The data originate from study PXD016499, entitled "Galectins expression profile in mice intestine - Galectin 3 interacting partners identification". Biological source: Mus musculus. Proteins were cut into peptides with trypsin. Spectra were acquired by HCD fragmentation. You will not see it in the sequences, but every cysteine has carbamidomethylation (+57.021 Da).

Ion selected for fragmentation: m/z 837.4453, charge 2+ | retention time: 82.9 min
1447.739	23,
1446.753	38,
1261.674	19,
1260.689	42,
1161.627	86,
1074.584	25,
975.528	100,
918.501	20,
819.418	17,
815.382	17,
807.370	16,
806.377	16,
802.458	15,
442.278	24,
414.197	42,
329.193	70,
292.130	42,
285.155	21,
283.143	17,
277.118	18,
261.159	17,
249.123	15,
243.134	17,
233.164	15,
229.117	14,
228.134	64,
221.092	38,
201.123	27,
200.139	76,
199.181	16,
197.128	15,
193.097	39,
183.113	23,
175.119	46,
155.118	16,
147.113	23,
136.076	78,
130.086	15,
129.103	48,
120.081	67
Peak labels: 120.081 is imm(F) | 175.119 is y1 | 200.139 is a2 | 201.123 is int. EV-CO | 228.134 is b2 | 229.117 is int. EV | 243.134 is int. EI | 249.123 is int. FE-CO | 277.118 is int. FE | 285.155 is b3 | 292.130 is int. GSF | 329.193 is y3 | 414.197 is b4 | 442.278 is y4 | 918.501 is y8 | 975.528 is y9 | 1074.584 is y10 | 1161.627 is y11 | 1260.689 is y12 | 1446.753 is y14
Assignment: NLGEVSVGSFEILPGR
Estimated probability: 0.99
Formula: C74H120N20O24; Calculated mass: 1672.8784 Da; Error: -1.4 ppm; Intensity explained: 64%; Cleavages seen: 10 of 15; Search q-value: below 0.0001; Organism: Mus musculus; Measured neutral mass: 1672.876 Da; Stretches of unproven order: N1-L2, S9-I12, P14-G15